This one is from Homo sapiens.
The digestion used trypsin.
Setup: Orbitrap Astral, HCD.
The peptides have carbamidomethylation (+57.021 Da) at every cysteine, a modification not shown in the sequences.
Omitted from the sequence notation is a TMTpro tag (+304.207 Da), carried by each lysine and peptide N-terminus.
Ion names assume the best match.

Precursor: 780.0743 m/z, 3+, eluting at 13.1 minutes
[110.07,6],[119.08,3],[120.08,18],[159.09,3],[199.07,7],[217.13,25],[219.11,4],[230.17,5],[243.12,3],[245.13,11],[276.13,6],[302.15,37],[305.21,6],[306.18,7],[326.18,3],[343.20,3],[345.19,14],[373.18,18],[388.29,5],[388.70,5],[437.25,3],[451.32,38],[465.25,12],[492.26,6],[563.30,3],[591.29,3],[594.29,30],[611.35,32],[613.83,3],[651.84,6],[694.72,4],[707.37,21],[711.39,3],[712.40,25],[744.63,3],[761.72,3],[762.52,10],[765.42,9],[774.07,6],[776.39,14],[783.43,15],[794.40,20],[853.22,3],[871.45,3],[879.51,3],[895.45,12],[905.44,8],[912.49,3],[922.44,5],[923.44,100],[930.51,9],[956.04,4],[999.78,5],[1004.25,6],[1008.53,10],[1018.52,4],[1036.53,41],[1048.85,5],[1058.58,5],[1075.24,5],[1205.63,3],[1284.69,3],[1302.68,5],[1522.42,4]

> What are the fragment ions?
451.32: y1 +K, 611.35: y2 +C, 306.18: y2++, 712.40: y3 +T, 783.43: y4 +A, 930.51: y5 +F, 1205.63: y8 +FGA, 1302.68: y9 +P, 651.84: y9++, 465.25: b1 +C, 594.29: b2 +E, 707.37: b3 +L, 794.40: b4 +S, 923.44: b5 +E, 1036.53: b6 +I, 765.42: y4-H2O, 912.49: y5-H2O, 1284.69: y9-H2O, 776.39: b4-H2O, 905.44: b5-H2O, 1018.52: b6-H2O, 437.25: a1, 895.45: a5, 1008.53: a6, 774.07: precursor-H2O+++, 217.13: int. PF-CO, 219.11: int. AF, 245.13: int. PF, 276.13: int. FGA, 302.15: int. PFG, 373.18: int. PFGA, 591.29: int. PFGAFA, 120.08: F immonium, 305.21: whole tag

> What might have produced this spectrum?
- CELSEIPFGAFATCK - 99%

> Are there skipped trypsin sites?
Count: 0.

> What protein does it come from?
E3 ubiquitin-protein ligase LRSAM1 (LRSAM1, Q6UWE0), residues 39 to 53.

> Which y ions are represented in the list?
y1, y2, y3, y4, y5, y8 and y9.